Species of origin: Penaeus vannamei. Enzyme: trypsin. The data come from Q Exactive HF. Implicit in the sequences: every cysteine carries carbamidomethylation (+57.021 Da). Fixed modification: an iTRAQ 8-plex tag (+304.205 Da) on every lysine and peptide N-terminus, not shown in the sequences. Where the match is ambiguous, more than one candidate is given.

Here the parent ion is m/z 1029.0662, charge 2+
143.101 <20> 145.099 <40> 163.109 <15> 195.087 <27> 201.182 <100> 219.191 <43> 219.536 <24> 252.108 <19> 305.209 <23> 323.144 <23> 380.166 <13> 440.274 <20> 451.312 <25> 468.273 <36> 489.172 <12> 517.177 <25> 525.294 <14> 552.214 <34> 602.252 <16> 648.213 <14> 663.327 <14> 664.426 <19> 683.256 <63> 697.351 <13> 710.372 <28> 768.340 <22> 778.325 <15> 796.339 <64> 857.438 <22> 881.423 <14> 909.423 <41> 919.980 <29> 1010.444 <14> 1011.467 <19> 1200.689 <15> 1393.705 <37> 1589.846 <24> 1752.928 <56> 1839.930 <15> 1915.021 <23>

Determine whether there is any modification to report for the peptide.
No modifications to list.

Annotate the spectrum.
451.312: y1, 664.426: y3, 1200.689: y8, 1589.846: y12, 468.273: b1, 525.294: b2, 710.372: b4, 857.438: b5, 1393.705: b10, 697.351: b10++, 440.274: a1, 305.209: intact tag

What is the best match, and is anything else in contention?
YGGQFPARPDNVK (98%)